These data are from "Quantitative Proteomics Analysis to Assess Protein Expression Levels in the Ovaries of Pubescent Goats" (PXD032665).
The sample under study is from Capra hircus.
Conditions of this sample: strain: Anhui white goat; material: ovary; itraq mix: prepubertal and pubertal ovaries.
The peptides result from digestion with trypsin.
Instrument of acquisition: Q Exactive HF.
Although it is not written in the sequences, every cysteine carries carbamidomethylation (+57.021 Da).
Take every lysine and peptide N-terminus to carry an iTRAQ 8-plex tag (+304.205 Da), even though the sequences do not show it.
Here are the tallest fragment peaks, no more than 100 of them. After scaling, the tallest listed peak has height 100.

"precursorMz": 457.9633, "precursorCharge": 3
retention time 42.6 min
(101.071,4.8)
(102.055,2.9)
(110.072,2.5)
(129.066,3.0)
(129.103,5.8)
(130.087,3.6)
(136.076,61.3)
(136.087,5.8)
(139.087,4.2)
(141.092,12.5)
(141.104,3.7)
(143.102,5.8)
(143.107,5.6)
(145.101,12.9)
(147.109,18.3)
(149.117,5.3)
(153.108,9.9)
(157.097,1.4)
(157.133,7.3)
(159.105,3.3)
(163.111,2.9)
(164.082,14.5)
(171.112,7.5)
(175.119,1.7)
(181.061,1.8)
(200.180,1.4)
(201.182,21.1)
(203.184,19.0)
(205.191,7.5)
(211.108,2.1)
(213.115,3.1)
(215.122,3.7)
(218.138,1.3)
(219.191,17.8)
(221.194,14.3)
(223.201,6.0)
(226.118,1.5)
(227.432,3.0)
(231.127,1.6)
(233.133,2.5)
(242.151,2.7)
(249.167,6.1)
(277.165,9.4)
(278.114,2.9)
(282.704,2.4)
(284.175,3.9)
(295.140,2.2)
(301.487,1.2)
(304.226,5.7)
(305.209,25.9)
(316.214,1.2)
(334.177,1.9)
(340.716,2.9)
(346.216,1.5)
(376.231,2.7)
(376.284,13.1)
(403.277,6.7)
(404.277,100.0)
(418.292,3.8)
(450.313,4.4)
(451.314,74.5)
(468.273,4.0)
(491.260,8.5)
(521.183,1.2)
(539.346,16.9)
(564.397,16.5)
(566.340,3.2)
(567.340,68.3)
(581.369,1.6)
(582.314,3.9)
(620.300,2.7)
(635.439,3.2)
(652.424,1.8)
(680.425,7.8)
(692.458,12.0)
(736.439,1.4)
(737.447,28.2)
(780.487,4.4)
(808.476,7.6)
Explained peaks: 451.314 (y1 +K) | 564.397 (y2 +L) | 282.704 (y2^2) | 635.439 (y3 +A) | 692.458 (y4 +G) | 403.277 (y5^2 +L) | 404.277 (b1 +V) | 567.340 (b2 +Y) | 680.425 (b3 +L) | 737.447 (b4 +G) | 808.476 (b5 +A) | 376.284 (a1) | 539.346 (a2) | 652.424 (a3) | 780.487 (a5) | 101.071 (GA-CO internal) | 129.066 (GA internal) | 171.112 (LG internal) | 242.151 (LGA internal) | 136.076 (immonium Y) | 305.209 (tag ion)
ID: VYLGALK, almost certain, 99%
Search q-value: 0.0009; Observed mass: 1370.868 Da; Residues whose order the peaks leave open: none